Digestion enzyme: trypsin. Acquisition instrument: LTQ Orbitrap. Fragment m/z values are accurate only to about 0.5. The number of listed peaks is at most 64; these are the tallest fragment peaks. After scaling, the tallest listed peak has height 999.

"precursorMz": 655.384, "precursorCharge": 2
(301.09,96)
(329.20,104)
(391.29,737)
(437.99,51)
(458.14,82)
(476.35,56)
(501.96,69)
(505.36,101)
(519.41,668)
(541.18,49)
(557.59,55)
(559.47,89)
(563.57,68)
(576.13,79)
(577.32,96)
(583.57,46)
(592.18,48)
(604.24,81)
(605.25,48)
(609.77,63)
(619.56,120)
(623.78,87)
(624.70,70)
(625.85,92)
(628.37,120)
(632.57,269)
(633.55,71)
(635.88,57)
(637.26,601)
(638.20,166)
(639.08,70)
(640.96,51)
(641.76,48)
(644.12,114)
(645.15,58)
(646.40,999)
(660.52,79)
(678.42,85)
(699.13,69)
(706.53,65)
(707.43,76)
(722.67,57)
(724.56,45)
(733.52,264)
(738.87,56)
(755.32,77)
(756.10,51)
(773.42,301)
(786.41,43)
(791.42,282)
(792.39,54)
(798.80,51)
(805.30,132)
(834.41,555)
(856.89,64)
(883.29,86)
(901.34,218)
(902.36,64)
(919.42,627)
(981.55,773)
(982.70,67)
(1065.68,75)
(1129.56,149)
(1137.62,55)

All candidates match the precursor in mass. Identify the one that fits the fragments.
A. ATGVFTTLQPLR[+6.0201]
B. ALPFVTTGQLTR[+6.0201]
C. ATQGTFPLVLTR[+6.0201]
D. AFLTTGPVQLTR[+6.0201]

Best fit: A

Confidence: almost certain, 99%
Explained peaks: a4 at 301.09; b4 at 329.20; y3 at 391.29; b5-H2O at 458.14; b5 at 476.35; y4 at 519.41; b6-H2O at 559.47; b6 at 577.32; y5 at 632.57; y5 13C at 633.55; prec-H2O²⁺ at 646.40; b7 at 678.42; y6 at 733.52; b8-H2O at 773.42; b8 at 791.42; b8 13C at 792.39; y7 at 834.41; b9 at 919.42; y8 at 981.55; y8 13C at 982.70; b11 at 1129.56; y10 at 1137.62